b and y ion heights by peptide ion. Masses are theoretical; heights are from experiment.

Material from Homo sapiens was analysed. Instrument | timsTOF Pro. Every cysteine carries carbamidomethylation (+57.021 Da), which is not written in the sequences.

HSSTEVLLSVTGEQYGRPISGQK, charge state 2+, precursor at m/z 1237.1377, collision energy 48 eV
x=312.130 y=66 "b3", x=419.225 y=34 "y4", x=542.221 y=66 "b5", x=629.362 y=60 "y6"
x=641.289 y=100 "b6", x=754.373 y=39 "b7", x=842.484 y=61 "y8", x=867.457 y=15 "b8"
x=1319.670 y=37 "y12", x=1519.786 y=34 "y14", x=1606.818 y=51 "y15"

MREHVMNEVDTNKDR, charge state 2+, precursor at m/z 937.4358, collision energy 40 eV
x=417.191 y=65 "b3", x=554.250 y=79 "b4", x=633.331 y=68 "y5", x=748.358 y=16 "y6"
x=1027.445 y=100 "b8", x=1241.540 y=65 "b10", x=1584.726 y=34 "b13", x=1699.753 y=69 "b14"

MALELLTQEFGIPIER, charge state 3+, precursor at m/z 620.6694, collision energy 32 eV
x=316.169 y=32 "b3", x=445.212 y=100 "b4", x=514.298 y=68 "y4", x=558.296 y=88 "b5"
x=671.380 y=37 "b6", x=684.404 y=75 "y6", x=772.427 y=40 "b7", x=831.472 y=90 "y7"
x=960.515 y=53 "y8", x=1233.618 y=15 "b11"

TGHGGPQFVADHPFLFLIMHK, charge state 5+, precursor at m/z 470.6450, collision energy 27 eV
x=284.172 y=100 "y2", x=296.135 y=43 "b3", x=353.157 y=28 "b4", x=410.178 y=85 "b5"
x=415.212 y=83 "y3", x=507.231 y=43 "b6", x=524.804 y=18 "y8++", x=528.296 y=65 "y4"
x=534.249 y=11 "b11++", x=573.331 y=32 "y9++", x=602.778 y=11 "b12++", x=635.290 y=41 "b7"
x=641.380 y=45 "y5", x=641.860 y=5 "y10++", x=651.305 y=12 "b13++", x=724.839 y=10 "b14++"
x=734.892 y=20 "y12++", x=781.381 y=5 "b15++", x=782.358 y=11 "b8", x=784.426 y=5 "y13++"
x=788.449 y=11 "y6", x=854.915 y=6 "b16++", x=881.426 y=15 "b9", x=901.533 y=5 "y7"
x=1048.601 y=5 "y8", x=1067.490 y=37 "b11", x=1145.654 y=26 "y9"

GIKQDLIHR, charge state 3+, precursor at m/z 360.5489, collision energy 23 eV
x=312.178 y=43 "y2", x=425.262 y=100 "y3", x=427.266 y=39 "b4", x=453.264 y=21 "b8++"
x=538.346 y=44 "y4", x=542.293 y=73 "b5", x=653.373 y=52 "y5", x=655.377 y=56 "b6"
x=781.432 y=29 "y6"

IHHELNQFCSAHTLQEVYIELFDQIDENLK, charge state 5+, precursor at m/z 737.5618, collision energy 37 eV
x=260.197 y=16 "y2", x=315.672 y=33 "b5++", x=372.693 y=13 "b6++", x=374.240 y=28 "y3"
x=388.209 y=48 "b3", x=436.722 y=24 "b7++", x=487.743 y=32 "y8++", x=503.282 y=51 "y4"
x=510.257 y=40 "b8++", x=517.252 y=13 "b4", x=561.277 y=17 "y9++", x=590.272 y=31 "b9++"
x=617.819 y=14 "y10++", x=618.309 y=100 "y5", x=630.336 y=37 "b5", x=731.393 y=64 "y6"
x=737.836 y=32 "b12++", x=738.883 y=24 "y12++", x=744.379 y=16 "b6", x=788.360 y=9 "b13++"
x=820.414 y=30 "y13++", x=844.902 y=20 "b14++", x=859.452 y=20 "y7", x=872.437 y=22 "b7"
x=908.931 y=12 "b15++", x=973.452 y=49 "b16++", x=974.479 y=39 "y8", x=1022.987 y=33 "b17++"
x=1104.518 y=29 "b18++", x=1105.565 y=33 "y18++", x=1121.547 y=10 "y9", x=1225.582 y=12 "b20++"
x=1234.631 y=15 "y10", x=1337.606 y=4 "b11", x=1363.674 y=12 "y11"

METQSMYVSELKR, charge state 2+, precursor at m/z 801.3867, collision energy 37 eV
x=261.090 y=71 "b2", x=545.341 y=32 "y4", x=577.229 y=51 "b5", x=632.373 y=100 "y5"
x=708.269 y=30 "b6", x=731.441 y=18 "y6", x=894.504 y=36 "y7", x=1025.545 y=42 "y8"
x=1112.577 y=16 "y9", x=1341.683 y=27 "y11"

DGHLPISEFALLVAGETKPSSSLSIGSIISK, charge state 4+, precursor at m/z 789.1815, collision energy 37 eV
x=234.145 y=18 "y2", x=310.115 y=20 "b3", x=347.229 y=20 "y3", x=359.229 y=11 "y7++"
x=360.687 y=21 "b7++", x=423.199 y=37 "b4", x=425.209 y=32 "b8++", x=498.743 y=10 "b9++"
x=520.251 y=10 "b5", x=534.261 y=100 "b10++", x=547.345 y=21 "y5", x=590.803 y=35 "b11++"
x=604.366 y=47 "y6", x=633.336 y=10 "b6", x=638.361 y=17 "y13++", x=647.346 y=44 "b12++"
x=696.880 y=30 "b13++", x=702.409 y=5 "y14++", x=717.451 y=40 "y7", x=720.367 y=9 "b7"
x=732.398 y=10 "b14++", x=752.933 y=42 "y15++", x=804.483 y=16 "y8", x=817.454 y=19 "y16++"
x=845.965 y=17 "y17++", x=849.410 y=6 "b8", x=881.483 y=21 "y18++", x=917.567 y=10 "y9"
x=931.017 y=16 "y19++", x=987.560 y=10 "y20++", x=996.479 y=22 "b9", x=1004.599 y=42 "y10"
x=1044.102 y=17 "y21++", x=1067.516 y=26 "b10", x=1091.631 y=10 "y11", x=1119.076 y=21 "b22++"
x=1175.618 y=13 "b23++", x=1180.600 y=17 "b11", x=1275.715 y=18 "y13", x=1293.684 y=15 "b12"

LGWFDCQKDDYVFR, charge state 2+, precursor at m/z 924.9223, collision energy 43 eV
x=357.192 y=26 "b3", x=504.261 y=47 "b4", x=584.319 y=13 "y4", x=619.287 y=100 "b5"
x=699.346 y=51 "y5", x=814.373 y=56 "y6", x=907.377 y=15 "b7", x=942.468 y=13 "y7"
x=1070.526 y=12 "y8", x=1230.557 y=44 "y9", x=1345.584 y=13 "y10", x=1492.653 y=27 "y11"

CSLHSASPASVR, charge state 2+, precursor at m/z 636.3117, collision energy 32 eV
x=248.070 y=55 "b2", x=361.154 y=47 "b3", x=361.219 y=10 "y3", x=498.213 y=28 "b4"
x=529.309 y=67 "y5", x=585.245 y=68 "b5", x=616.341 y=41 "y6", x=656.282 y=34 "b6"
x=687.378 y=100 "y7", x=743.314 y=9 "b7", x=774.410 y=43 "y8", x=911.469 y=36 "y9"
x=1024.553 y=19 "y10"

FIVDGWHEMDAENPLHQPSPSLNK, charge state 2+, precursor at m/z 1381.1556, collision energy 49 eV
x=558.325 y=100 "y5", x=742.409 y=41 "y7", x=870.468 y=19 "y8", x=984.457 y=41 "b8"
x=1230.525 y=20 "b10", x=1430.604 y=48 "b12"

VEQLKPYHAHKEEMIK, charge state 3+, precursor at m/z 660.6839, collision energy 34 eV
x=229.118 y=59 "b2", x=357.177 y=100 "b3", x=389.212 y=39 "y6++", x=391.237 y=23 "y3"
x=457.742 y=37 "y7++", x=470.261 y=33 "b4", x=493.260 y=45 "y8++", x=498.269 y=59 "b8++"
x=520.280 y=7 "y4", x=533.788 y=47 "b9++", x=561.790 y=43 "y9++", x=598.356 y=33 "b5"
x=602.317 y=43 "b10++", x=643.322 y=25 "y10++", x=649.323 y=7 "y5", x=691.848 y=59 "y11++"
x=755.895 y=38 "y12++", x=777.417 y=9 "y6", x=795.407 y=34 "b13++", x=812.437 y=45 "y13++"
x=860.927 y=7 "b14++", x=876.467 y=35 "y14++", x=914.476 y=9 "y7", x=917.469 y=21 "b15++"
x=940.988 y=33 "y15++", x=985.514 y=25 "y8", x=1066.568 y=7 "b9", x=1382.688 y=7 "y11"

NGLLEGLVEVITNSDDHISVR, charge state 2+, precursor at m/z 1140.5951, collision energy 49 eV
x=274.187 y=20 "y2", x=285.156 y=49 "b3", x=361.219 y=61 "y3", x=398.240 y=9 "b4"
x=474.303 y=37 "y4", x=527.282 y=47 "b5", x=611.362 y=82 "y5", x=697.388 y=100 "b7"
x=726.389 y=26 "y6", x=796.456 y=42 "b8", x=925.499 y=39 "b9", x=1024.567 y=29 "b10"
x=1042.491 y=32 "y9", x=1143.539 y=22 "y10", x=1256.623 y=9 "y11"

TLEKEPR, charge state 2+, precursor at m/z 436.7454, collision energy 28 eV
x=215.139 y=28 "b2", x=272.172 y=75 "y2", x=344.182 y=19 "b3", x=401.214 y=17 "y3"
x=529.309 y=47 "y4", x=601.319 y=22 "b5", x=658.352 y=100 "y5", x=771.436 y=38 "y6"